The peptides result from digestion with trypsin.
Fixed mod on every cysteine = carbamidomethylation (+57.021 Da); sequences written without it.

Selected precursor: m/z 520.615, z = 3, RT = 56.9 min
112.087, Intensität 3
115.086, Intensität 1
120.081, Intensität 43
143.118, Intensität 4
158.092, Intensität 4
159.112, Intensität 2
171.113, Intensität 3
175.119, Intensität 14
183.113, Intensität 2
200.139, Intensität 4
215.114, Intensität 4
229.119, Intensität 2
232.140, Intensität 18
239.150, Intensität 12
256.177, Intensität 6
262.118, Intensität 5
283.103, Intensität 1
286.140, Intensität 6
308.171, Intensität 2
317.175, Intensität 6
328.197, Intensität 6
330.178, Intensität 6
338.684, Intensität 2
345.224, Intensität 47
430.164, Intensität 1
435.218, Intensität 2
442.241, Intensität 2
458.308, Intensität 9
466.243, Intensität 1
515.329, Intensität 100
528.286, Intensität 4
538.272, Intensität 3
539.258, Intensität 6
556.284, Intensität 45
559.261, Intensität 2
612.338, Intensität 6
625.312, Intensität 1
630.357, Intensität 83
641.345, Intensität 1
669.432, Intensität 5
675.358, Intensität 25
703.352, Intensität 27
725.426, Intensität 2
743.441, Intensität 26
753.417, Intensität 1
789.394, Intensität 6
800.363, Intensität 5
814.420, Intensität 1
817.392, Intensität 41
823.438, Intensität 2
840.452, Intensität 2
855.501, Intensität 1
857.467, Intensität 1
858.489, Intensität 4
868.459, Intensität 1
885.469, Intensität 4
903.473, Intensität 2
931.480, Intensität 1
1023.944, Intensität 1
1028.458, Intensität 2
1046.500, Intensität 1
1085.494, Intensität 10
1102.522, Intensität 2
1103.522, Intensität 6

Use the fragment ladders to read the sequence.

For the precursor at m/z 520.615 in charge state 3+, the neutral mass is 1558.823 Da.

Starting from water plus a proton (19.018), the y series reads from the C-terminus:
y1 175.119: +156.101 = R
y2 232.140: +57.021 = G
y3 345.224: +113.084 = L/I
y4 458.308: +113.084 = L/I
y5 515.329: +57.021 = G
y6 630.357: +115.028 = D
y7 743.441: +113.084 = L/I
From the last y ion to the whole peptide (MH+): 816.39 = a gap of unknown composition

b series, read from the N-terminus, beginning at a proton (1.007):
b2 256.177: +255.170 = a gap that may be R + V (this step gives no order)
b? 442.241: +186.064 = a gap that may be W, or A + D, or E + G (this step gives no order)
b? 556.284: +114.043 = N
b? 703.352: +147.068 = F
b? 817.392: +114.040 = N
b? 1102.522: +285.130 = a gap that may be E + R, or V + W (this step gives no order)

What the steps support is [255.170][186.064]NFNLDGLLGR; they leave the rest open. Mass does not tell L from I, so L stands for either.

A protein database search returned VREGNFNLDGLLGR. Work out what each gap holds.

Gap 255.170 -> VR (255.170)
Gap 186.064 -> EG (186.064)
Its calculated mass is 1558.822 Da, and the precursor gives 1558.823.

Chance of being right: 99%
Explained peaks: 175.119: y1 | 232.140: y2 | 345.224: y3 | 458.308: y4 | 515.329: y5 | 630.357: y6 | 743.441: y7 | 256.177: b2 | 442.241: b4 | 556.284: b5 | 703.352: b6 | 817.392: b7 | 1102.522: b10 | 158.092: y1-NH3 | 215.114: y2-NH3 | 328.197: y3-NH3 | 725.426: y7-H2O | 840.452: y8-NH3 | 239.150: b2-NH3 | 120.081: b2-NH3++ | 538.272: b5-H2O | 539.258: b5-NH3 | 800.363: b7-NH3 | 1085.494: b10-NH3 | 528.286: a5 | 675.358: a6 | 789.394: a7 | 143.118: int GL-CO | 171.113: int GL | 229.119: int LD | 262.118: int NF | 286.140: int LDG | 112.087: immonium R-NH3